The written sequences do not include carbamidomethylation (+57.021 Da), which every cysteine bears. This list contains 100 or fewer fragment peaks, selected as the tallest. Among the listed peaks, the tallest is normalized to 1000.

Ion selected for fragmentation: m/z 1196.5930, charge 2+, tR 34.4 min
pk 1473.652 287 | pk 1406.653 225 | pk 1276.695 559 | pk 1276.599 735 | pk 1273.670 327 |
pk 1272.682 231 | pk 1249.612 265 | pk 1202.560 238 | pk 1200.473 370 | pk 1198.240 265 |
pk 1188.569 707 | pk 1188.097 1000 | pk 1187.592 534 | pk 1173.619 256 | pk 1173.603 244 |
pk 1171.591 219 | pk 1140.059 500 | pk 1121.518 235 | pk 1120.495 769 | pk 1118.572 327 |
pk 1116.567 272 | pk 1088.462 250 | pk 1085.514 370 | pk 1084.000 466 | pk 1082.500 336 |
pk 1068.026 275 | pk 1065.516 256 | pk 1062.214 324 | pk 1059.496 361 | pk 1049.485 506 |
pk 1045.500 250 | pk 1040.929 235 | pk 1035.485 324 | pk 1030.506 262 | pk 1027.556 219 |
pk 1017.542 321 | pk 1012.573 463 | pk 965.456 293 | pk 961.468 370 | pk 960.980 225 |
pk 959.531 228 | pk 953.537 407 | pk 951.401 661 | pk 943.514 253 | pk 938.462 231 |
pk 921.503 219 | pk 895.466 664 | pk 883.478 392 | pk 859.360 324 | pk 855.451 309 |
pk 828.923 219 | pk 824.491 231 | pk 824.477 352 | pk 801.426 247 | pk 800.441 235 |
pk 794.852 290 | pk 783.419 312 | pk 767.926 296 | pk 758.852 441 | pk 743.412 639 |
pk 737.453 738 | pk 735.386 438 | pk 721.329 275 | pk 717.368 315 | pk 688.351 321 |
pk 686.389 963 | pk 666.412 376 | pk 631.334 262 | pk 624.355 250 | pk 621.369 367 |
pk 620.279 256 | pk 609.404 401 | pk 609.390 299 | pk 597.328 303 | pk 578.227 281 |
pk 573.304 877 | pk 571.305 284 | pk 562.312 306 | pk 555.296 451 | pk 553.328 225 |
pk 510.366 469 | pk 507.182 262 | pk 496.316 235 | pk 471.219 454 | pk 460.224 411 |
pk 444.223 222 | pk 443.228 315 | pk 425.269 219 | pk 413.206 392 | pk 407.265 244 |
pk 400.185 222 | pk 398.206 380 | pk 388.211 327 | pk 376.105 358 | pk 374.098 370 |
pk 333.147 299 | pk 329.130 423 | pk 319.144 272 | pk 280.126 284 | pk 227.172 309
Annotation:
m/z 721.329: y6
m/z 1049.485: y9
m/z 1120.495: y10
m/z 1276.599: y12
m/z 1140.059: y22^2+
m/z 425.269: b4
m/z 609.390: b6
m/z 666.412: b7
m/z 737.453: b8
m/z 824.491: b9
m/z 1173.619: b12
m/z 1272.682: b13
m/z 1202.560: y11-NH3
m/z 1082.500: y21-H2O^2+
m/z 407.265: b4-H2O
m/z 1187.592: precursor-H2O^2+
m/z 1188.097: precursor-NH3^2+
m/z 400.185: internal AVND
m/z 496.316: internal PLTLA
Best candidate: LPLTLAGASYEGVAVNDCIESGR
Certainty: confident
Mods: only the fixed ones
Error: -1.1 ppm
Intensity explained: 22%
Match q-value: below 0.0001
Apparently also in the isolation window: LLCSVIGGTDQAQWEDITGTTK, charge 2, m/z 1197.09; its peaks: b5 573.304, b6 686.389, y7 735.386, b7 743.412, y11 1249.612

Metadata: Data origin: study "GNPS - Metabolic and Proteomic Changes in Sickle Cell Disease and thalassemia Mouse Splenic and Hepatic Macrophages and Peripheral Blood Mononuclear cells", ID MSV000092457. Origin (species): Mus musculus. Sample conditions: material: spleen macrophages; health: beta-thalassemia; genotype: Hbbth3/+ (heterozygous beta1/beta2 globin deletion). For digestion, trypsin was used. Acquisition instrument: timsTOF Pro 2.